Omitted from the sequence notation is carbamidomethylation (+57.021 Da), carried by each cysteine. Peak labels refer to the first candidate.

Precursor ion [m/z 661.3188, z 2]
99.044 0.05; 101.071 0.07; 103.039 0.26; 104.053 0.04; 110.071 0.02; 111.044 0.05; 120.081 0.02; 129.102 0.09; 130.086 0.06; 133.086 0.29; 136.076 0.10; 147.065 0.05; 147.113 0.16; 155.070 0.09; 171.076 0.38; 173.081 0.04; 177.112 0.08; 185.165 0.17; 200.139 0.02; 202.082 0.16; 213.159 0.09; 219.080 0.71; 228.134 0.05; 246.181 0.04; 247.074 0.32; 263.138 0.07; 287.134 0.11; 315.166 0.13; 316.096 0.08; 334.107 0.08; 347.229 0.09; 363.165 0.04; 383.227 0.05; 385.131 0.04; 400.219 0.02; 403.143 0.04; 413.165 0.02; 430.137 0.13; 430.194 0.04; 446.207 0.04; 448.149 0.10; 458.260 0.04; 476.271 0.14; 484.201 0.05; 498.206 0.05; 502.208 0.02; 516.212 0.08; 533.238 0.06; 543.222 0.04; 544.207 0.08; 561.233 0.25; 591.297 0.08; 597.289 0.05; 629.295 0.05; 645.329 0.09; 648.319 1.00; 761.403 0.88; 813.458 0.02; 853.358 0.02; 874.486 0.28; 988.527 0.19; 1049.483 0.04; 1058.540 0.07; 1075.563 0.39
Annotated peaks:
- y1+, 147.113
- y2+, 246.181
- y3+, 347.229
- y4+, 476.271
- y5+, 591.297
- y6+, 648.319
- y7+, 761.403
- y8+, 874.486
- y9+, 988.527
- y10+, 1075.563
- b2+, 247.074
- b3+, 334.107
- b4+, 448.149
- b5+, 561.233
- y1-H2O+, 129.102
- y1-NH3+, 130.086
- y4-H2O+, 458.260
- y10-NH3+, 1058.540
- b3-H2O+, 316.096
- b4-H2O+, 430.137
- b5-H2O+, 543.222
- b5-NH3+, 544.207
- a2+, 219.080
- a5+, 533.238
- NL-CO internal, 200.139
- SN internal, 202.082
- NL internal, 228.134
- SNL internal, 315.166
- GDET internal, 403.143
- MSNL internal, 446.207
- imm M, 104.053
Likeliest peptide: DMSNLLGDETVK
Conf.: firm, 99%
Molecular formula: C54H92N14O22S
Calculated mass: 1320.6231 Da
Mass error: -0.1 ppm
Bonds covered: 10 of 11
Protein's organism: Nezara viridula
Observed mass: 1320.623 Da
Stretches of unproven order: D1-M2

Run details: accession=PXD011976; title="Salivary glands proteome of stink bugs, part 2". Biological source: Nezara viridula. Salivary gland proteomes of two phytophagous stink bugs, the invasive brown marmorated stink bug and the native southern green stink bug, were characterised by LC-MS/MS to compare salivary protein functions relevant to plant-insect interactions. This part of the dataset holds the southern green stink bug sample. Recorded for this sample: material: salivary glands; sex and stage: mature female; extract: soluble protein extract, trypsin digest. The digestion used trypsin. Note that the instrument was Q Exactive Plus.